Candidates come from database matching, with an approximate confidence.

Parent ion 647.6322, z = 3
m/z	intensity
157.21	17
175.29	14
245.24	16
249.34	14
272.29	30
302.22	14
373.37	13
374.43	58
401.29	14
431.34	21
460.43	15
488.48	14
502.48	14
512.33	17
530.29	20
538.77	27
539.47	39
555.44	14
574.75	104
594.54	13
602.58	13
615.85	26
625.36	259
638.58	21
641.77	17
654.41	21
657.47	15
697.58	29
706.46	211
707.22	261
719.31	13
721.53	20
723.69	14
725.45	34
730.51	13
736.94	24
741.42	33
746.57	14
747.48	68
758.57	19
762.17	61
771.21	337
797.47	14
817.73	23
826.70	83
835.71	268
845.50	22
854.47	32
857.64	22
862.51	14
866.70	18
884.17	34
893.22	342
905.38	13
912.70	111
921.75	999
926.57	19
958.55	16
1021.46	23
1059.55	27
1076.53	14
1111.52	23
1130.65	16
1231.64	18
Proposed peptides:
- VN(+0.98)GEEYTATLDASERER [very likely, 95%]
Elemental formula: C79H125N23O34 | Calculated monoisotopic mass: 1939.8759 Da | Bonds covered: 9 of 16 | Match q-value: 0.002 | Observed mass: 1939.875 Da
Assigned peaks: 272.29 = b3 | 374.43 = y6(2+) | 530.29 = b5 | 538.77 = y9(2+) | 574.75 = y10(2+) | 615.85 = y11-H2O(2+) | 706.46 = y12(2+) | 741.42 = b14(2+) | 747.48 = y6 | 771.21 = y13(2+) | 826.70 = y14-H2O(2+) or y14-NH3(2+) | 835.71 = y14(2+) | 845.50 = y7-NH3 | 884.17 = b16(2+) | 912.70 = y16-H2O(2+) | 921.75 = y16(2+) | 1059.55 = y9-NH3

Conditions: The peptides result from digestion with trypsin. Instrument used: Orbitrap Fusion Lumos. Fragments were measured at unit resolution, so match them within 0.5 m/z.